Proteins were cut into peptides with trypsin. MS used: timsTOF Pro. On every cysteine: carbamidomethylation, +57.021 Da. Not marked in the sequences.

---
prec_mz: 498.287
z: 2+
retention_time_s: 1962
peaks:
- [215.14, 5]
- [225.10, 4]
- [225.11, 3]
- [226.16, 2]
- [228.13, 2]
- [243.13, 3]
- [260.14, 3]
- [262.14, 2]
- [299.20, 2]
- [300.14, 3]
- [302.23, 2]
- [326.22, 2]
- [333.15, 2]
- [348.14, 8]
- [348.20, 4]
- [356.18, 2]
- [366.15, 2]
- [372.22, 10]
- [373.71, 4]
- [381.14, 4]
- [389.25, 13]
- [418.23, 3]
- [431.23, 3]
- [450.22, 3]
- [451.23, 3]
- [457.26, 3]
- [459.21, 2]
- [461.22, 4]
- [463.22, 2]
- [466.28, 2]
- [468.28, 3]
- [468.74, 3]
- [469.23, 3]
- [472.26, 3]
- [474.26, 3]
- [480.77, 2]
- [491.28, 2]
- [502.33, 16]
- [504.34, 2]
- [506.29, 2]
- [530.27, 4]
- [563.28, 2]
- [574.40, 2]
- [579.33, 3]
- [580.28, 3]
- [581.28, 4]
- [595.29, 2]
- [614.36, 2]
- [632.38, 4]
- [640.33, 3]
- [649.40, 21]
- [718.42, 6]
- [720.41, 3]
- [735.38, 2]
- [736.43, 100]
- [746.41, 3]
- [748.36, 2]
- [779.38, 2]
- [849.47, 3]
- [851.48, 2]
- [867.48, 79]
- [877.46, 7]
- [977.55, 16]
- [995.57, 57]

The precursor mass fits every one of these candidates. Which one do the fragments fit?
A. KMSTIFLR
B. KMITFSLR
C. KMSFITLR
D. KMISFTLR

Answer: C (KMSFITLR). How many b and y ions match? 4 for A, 3 for B, 6 for C and 4 for D.

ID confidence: 99%
Assigned peaks: y6+ (736.43), y7+ (867.48), p+ (995.57), y5+ (649.40), y4+ (502.33), y3+ (389.25), y3-NH3+ (372.22), y6-H2O+ (718.42), int IT (215.14), y5-NH3+ (632.38), y7-H2O+ (849.47), b2+ (260.14)